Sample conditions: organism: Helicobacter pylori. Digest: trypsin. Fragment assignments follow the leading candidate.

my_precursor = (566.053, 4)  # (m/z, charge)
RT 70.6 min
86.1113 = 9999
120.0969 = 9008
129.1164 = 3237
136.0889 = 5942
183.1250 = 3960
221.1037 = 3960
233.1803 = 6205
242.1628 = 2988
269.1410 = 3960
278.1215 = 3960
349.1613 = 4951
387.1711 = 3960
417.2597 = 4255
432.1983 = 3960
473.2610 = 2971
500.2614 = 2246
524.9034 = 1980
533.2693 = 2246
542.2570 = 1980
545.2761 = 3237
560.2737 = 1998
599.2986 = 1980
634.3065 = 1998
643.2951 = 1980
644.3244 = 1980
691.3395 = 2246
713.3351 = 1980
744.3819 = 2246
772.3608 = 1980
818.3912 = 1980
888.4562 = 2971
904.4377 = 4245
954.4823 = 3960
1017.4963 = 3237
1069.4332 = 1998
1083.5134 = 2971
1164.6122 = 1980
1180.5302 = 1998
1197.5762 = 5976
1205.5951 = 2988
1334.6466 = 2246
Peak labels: 954.4823: y7, 1083.5134: y8 +E, 542.2570: y8²⁺, 1197.5762: y9 +N, 599.2986: y9²⁺, 278.1215: b3 +YGG, 349.1613: b4 +A, 634.3065: b7 +ITA, 691.3395: b8 +G, 533.2693: y8-H2O²⁺, 1180.5302: y9-NH3, 545.2761: b6-H2O, 417.2597: internal FIR
First choice: YGGAITAGLFLNEFIRDEFK
Confidence in the match: 0.90
Modified residues: none
Elemental formula: C106H157N25O30
Explained intensity: 30%
Source protein: Cytosol aminopeptidase (pepA, O25294)
Organism: Helicobacter pylori
Observed mass: 2260.183 Da